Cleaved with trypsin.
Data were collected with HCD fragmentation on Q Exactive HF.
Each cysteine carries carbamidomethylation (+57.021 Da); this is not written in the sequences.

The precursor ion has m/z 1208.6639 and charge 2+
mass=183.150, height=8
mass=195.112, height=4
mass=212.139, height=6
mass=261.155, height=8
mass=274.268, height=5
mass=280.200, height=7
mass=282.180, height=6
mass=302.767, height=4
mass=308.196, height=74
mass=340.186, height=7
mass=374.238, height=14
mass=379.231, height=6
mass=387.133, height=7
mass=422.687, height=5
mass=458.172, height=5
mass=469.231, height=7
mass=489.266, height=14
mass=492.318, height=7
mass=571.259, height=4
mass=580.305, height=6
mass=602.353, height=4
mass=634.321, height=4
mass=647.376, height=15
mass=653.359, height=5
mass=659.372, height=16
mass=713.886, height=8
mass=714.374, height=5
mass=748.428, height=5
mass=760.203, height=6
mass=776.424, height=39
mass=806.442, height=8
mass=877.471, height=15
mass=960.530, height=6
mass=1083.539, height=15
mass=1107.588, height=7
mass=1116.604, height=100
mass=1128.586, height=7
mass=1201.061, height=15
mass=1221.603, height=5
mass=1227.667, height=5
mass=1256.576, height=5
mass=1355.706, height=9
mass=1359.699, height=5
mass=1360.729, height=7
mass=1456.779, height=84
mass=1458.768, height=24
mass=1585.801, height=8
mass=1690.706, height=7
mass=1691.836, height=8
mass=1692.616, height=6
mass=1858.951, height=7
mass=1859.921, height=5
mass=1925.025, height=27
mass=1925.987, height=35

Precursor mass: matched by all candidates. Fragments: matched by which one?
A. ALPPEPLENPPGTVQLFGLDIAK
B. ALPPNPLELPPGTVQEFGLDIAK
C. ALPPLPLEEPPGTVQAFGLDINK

Option C, ALPPLPLEEPPGTVQAFGLDINK.

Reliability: 99%
Annotated peaks: {"internal PP": 195.11, "y2+": 261.16, "b3+": 282.18, "internal LPP": 308.20, "internal PLE": 340.19, "y3+": 374.24, "b4+": 379.23, "internal PLEE": 469.23, "y4+": 489.27, "b5+": 492.32, "internal PPGTVQ": 580.31, "y5+": 602.35, "internal PPLPLE": 647.38, "y6+": 659.37, "y7+": 806.44, "y8+": 877.47, "b9+": 960.53, "y21-H2O++": 1107.59, "y21++": 1116.60, "y14+": 1456.78, "y15+": 1585.80, "y18+": 1925.03}